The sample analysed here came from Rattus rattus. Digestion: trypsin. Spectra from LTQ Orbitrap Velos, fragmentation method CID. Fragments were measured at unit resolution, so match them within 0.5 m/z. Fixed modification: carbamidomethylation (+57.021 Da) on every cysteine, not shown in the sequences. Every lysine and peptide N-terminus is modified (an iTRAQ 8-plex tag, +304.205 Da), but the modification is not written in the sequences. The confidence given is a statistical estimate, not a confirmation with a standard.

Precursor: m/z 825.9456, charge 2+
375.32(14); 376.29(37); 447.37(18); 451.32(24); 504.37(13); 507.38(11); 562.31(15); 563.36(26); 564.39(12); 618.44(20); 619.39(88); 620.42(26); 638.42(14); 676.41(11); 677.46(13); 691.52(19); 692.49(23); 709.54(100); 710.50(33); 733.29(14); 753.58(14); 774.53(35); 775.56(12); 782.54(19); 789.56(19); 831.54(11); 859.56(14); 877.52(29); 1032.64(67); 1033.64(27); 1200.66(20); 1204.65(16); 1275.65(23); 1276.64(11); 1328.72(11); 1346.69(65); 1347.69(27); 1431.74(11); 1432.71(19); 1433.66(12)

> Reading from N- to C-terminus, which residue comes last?
K, lysine.

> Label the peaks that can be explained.
376.29 is b1+ | 447.37 is b2+ | 451.32 is y1+ | 504.37 is b3+ | 562.31 is y2-H2O+ | 563.36 is y2-NH3+ | 564.39 is y2-NH3+ M+1 | 619.39 is b4+ | 620.42 is b4+ M+1 | 638.42 is y11++ | 676.41 is b5+ | 677.46 is y3+ | 733.29 is b6+ | 774.53 is y4+ | 775.56 is y4+ M+1 | 831.54 is y5+ | 859.56 is b8-H2O+ | 877.52 is b8+ | 1032.64 is y8+ | 1033.64 is y8+ M+1 | 1200.66 is b11+ | 1204.65 is y10+ | 1275.65 is y11+ | 1276.64 is y11+ M+1

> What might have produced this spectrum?
AAGDGGSGPPEK (confidence 0.99)

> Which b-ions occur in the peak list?
b1, b2, b3, b4, b5, b6, b8 and b11.

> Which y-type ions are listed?
y1, y3, y4, y5, y8, y10 and y11.

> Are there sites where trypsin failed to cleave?
Count: 0.

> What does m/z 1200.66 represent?
mz=1200.66; ion=b11+; description=the first 11 residues (AAGDGGSGPPE), charge 1+